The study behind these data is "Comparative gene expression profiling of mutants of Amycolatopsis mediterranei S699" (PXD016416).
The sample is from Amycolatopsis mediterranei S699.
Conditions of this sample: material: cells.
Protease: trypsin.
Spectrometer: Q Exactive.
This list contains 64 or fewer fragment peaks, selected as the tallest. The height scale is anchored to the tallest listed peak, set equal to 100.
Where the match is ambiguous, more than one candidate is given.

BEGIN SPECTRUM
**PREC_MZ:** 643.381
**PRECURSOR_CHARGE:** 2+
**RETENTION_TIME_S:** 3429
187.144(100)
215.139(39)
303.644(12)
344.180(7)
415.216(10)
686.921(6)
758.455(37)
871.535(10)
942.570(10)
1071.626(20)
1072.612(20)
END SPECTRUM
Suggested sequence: TLEAIWQAILK, 90%
Modifications: none
Elemental formula: C61H100N14O16
Theoretical neutral mass: 1284.7442 Da
Matched intensity: 86%
Bonds covered: 4 of 10
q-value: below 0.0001
Protein match: RecB family exonuclease (RAM_24995, A0A9R0NZI0)
Position in protein: 237-247
Taxon: Amycolatopsis mediterranei
Neutral mass: 1284.747 Da
Order not fixed by the main ion series: T1-L2, W6-K11
Peak identities: 187.144: a2+ | 215.139: b2+ | 758.455: y6+ | 1071.626: y9+ | 942.570: y8+ | 871.535: y7+ | 415.216: b4+ | 344.180: b3+